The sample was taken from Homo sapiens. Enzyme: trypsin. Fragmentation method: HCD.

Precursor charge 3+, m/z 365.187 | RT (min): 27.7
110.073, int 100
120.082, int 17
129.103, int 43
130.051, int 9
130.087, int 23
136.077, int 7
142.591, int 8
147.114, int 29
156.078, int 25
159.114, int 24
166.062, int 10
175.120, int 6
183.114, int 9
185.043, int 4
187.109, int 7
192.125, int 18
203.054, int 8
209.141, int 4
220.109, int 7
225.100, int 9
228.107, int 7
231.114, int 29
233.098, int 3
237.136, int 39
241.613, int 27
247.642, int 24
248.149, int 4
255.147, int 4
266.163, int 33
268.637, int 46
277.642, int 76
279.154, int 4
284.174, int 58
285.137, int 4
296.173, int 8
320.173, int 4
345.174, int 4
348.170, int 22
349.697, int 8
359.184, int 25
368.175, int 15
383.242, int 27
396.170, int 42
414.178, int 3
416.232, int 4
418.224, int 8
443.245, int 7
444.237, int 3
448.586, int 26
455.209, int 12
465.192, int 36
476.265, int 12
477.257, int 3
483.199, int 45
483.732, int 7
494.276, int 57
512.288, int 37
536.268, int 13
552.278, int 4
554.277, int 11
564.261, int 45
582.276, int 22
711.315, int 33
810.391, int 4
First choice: [Gln->pyro-Glu]-QFHSVEVHK - 99%
PTMs: cyclisation to pyroglutamate on the N-terminus
Elemental formula: C50H72N14O14
Intensity explained: 71%
Backbone bonds with an ion: 7 of 8
Taxon: Homo sapiens
Observed mass: 1092.539 Da
Peak labels:
- y1, 147.114
- y2, 284.174
- y2^2+, 142.591
- y3, 383.242
- y3^2+, 192.125
- y4, 512.288
- y6^2+, 349.697
- y7^2+, 418.224
- y7^3+, 279.154
- b3, 396.170
- b4, 483.199
- b5, 582.276
- b6, 711.315
- b7, 810.391
- y1-18, 129.103
- y1-17, 130.087
- y2-18, 266.163
- y4-18, 494.276
- y4-18^2+, 247.642
- b4-18, 465.192
- b4-18^2+, 233.098
- b5-18, 564.261
- a2, 231.114
- a3, 368.175
- a4, 455.209
- a5, 554.277
- precursor-18^3+, 359.184
- int(SV-28), 159.114
- int(SV), 187.109
- int(VH-28), 209.141
- int(HS), 225.100
- int(VH), 237.136
- int(FH), 285.137
- imm(H), 110.073
- imm(F), 120.082